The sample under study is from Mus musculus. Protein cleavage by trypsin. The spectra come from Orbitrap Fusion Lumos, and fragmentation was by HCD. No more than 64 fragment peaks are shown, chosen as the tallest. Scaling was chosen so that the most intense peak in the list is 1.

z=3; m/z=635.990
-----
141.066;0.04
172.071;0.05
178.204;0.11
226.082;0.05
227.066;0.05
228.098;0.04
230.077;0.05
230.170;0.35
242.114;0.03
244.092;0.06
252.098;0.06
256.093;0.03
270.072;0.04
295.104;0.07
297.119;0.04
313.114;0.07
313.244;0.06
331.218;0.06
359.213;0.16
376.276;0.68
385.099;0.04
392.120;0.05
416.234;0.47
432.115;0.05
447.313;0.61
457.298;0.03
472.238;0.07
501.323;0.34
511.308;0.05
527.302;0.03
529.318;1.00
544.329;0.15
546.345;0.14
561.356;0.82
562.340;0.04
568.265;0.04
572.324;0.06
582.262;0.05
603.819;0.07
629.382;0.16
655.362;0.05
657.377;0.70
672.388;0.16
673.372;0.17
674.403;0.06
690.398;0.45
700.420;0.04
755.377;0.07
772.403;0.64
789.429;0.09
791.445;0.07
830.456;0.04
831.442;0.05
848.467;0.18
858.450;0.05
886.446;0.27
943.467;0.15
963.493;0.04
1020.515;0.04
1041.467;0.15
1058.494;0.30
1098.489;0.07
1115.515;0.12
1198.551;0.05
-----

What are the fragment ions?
{"376.276": "y1 +K[+229.1629]", "447.313": "y2 +A", "561.356": "y3 +N", "690.398": "y4 +E", "791.445": "y5 +T", "848.467": "y6 +G", "963.493": "y7 +D", "1020.515": "y8 +G", "359.213": "b1 +[+229.1629]-E", "416.234": "b2 +G", "529.318": "b3 +L", "657.377": "b4 +Q", "772.403": "b5 +D", "886.446": "b6 +N", "943.467": "b7 +G", "1058.494": "b8 +D", "1115.515": "b9 +G", "544.329": "y3-NH3", "672.388": "y4-H2O", "673.372": "y4-NH3", "830.456": "y6-H2O", "831.442": "y6-NH3", "511.308": "b3-H2O", "755.377": "b5-NH3", "1041.467": "b8-NH3", "1098.489": "b9-NH3", "1198.551": "b10-H2O", "331.218": "a1", "501.323": "a3", "629.382": "a4", "858.450": "a6", "172.071": "NG internal", "230.077": "DN internal", "244.092": "QD internal", "230.170": "tag ion"}

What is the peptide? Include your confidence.
1) [+229.1629]-EGLQDNGDGTENAK[+229.1629] - 0.99

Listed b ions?
b1, b2, b3, b4, b5, b6, b7, b8 and b9.

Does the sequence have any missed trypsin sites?
No site was missed.

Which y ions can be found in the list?
y1, y2, y3, y4, y5, y6, y7 and y8.

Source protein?
Solute carrier organic anion transporter family member 1A4 (Slco1a4, Q9EP96), residues 273 to 286; number of other genes with the same peptide: 2.